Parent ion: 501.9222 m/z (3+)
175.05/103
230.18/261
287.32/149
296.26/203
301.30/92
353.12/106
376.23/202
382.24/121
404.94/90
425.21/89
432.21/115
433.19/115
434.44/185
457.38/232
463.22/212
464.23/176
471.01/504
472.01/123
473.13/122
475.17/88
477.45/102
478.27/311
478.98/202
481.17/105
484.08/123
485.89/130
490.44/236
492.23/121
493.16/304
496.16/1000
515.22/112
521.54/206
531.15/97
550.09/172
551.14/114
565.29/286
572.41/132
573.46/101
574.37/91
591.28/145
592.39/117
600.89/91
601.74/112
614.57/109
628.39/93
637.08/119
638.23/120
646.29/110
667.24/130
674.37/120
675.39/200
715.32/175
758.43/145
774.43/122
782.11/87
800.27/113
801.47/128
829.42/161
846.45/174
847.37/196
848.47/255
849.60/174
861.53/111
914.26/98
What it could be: {"YDEAASYIQSK[+229.1629]": "secure, 99%"}
PTMs: a TMT 6/10/11-plex tag on K11
Elemental formula: C64[13C]4H103N14[15N]O23
Calculated mass: 1502.7456 Da
Mass error: -0.5 ppm
Cleavages seen: 7 of 10
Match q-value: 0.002
Species: Homo sapiens
Neutral mass: 1502.745 Da
Stretches of unproven order: Y1-A4
Annotation: 376.23 (y1), 463.22 (y2), 591.28 (y3), 434.44 (y5++), 478.27 (y6++), 478.98 (b4), 550.09 (b5), 637.08 (b6), 800.27 (b7), 457.38 (b8++), 496.16 (precursor-H2O+++)

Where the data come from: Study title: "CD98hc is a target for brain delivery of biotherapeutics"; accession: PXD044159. Species sampled: Homo sapiens. Proteolytic enzyme: trypsin. How were the spectra acquired? On Orbitrap Fusion, using CID. Fragment tolerance: 0.5 m/z.